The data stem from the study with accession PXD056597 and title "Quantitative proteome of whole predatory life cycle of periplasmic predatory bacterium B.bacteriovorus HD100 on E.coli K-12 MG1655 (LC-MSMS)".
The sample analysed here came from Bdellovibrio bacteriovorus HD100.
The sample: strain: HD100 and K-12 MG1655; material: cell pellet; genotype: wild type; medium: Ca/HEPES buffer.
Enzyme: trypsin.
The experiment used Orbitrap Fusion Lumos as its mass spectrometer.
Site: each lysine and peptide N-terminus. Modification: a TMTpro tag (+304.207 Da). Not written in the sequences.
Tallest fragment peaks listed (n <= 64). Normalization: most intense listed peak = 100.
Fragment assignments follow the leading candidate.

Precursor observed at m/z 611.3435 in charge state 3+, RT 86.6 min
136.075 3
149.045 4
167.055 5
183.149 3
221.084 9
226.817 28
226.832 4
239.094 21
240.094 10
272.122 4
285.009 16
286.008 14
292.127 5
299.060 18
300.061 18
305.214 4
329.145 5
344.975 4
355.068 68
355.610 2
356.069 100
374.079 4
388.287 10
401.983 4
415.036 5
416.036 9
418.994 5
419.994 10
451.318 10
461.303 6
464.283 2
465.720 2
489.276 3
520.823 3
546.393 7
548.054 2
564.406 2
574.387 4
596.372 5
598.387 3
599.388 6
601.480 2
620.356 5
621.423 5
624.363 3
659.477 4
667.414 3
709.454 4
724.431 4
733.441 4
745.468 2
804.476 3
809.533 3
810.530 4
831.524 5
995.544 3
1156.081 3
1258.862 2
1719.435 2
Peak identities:
- 305.214: cleaved tag
- 451.318: y1
- 546.393: y2-H2O
- 564.406: y2
- 620.356: b3
- 621.423: y3
- 733.441: b4
- 804.476: b5
Top candidate: LSDLAM(ox)EMGLK, toss-up; or LSDLAMEM(ox)GLK, toss-up
Protein's organism: Bdellovibrio bacteriovorus